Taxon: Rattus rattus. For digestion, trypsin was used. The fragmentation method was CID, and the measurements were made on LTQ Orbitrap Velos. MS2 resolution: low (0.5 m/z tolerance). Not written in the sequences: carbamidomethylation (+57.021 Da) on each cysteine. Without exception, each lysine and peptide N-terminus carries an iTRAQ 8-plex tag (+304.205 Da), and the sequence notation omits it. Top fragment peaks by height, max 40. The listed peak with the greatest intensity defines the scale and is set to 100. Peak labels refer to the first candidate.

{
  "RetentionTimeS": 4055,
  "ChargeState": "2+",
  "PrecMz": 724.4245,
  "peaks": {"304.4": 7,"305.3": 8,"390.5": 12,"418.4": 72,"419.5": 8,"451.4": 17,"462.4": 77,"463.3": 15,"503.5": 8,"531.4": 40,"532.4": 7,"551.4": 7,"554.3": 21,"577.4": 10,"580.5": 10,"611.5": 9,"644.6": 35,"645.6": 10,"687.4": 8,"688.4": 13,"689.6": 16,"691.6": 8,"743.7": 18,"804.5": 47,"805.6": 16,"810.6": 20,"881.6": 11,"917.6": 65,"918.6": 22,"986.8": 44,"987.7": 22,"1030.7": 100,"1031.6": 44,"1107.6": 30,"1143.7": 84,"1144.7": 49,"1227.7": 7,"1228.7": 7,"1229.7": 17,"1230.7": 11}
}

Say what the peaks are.
ion	m/z
y2+ +ER	304.4
y4+ +AS	462.4
y5+ +D	577.4
y7+ +VQ	804.5
y8+ +L	917.6
y9+ +L	1030.7
b1+ +L	418.4
b2+ +L	531.4
b3+ +L	644.6
b4+ +V	743.7
b6+ +QD	986.8
y6-H2O+	687.4
y6-NH3+	688.4
a1+	390.5
a2+	503.5
b1+ isotope	419.5
y4+ isotope	463.3
b2+ isotope	532.4
b3+ isotope	645.6
y7+ isotope	805.6
y8+ isotope	918.6
b6+ isotope	987.7
y9+ isotope	1031.6

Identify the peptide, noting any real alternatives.
LLLVQDASER
Chance of being right: 99%
Runners-up: n/a

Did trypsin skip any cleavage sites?
Zero missed sites.